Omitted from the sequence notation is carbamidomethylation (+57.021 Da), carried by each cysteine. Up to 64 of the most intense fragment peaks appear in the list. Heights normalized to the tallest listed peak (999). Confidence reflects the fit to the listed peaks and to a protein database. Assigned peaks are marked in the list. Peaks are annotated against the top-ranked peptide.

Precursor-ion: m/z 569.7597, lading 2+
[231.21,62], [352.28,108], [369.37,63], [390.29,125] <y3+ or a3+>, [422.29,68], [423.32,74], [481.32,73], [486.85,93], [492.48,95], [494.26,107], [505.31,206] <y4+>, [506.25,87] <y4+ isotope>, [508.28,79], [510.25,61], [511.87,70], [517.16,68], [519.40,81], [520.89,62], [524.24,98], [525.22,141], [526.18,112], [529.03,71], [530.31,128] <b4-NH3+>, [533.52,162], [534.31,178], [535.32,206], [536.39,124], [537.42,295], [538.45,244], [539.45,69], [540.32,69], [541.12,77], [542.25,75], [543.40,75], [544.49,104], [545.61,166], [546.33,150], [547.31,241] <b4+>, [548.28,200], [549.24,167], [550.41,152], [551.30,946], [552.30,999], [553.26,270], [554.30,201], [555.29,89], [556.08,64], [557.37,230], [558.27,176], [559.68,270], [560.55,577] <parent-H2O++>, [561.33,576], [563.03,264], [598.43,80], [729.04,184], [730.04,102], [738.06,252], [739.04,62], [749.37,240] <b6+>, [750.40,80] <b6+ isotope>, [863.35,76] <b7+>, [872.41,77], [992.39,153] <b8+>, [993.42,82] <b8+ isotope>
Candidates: {"RFNESDNEK": "very strong"}
Modified residues: none
Formula: C46H71N15O19
Theoretical neutral mass: 1137.5051 Da
Matched intensity: 18%
Bonds covered: 5 of 8
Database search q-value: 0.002

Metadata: Species of origin: Magallana gigas. The peptides come from proteins digested with trypsin. Fragments were measured at unit resolution, so match them within 0.5 m/z.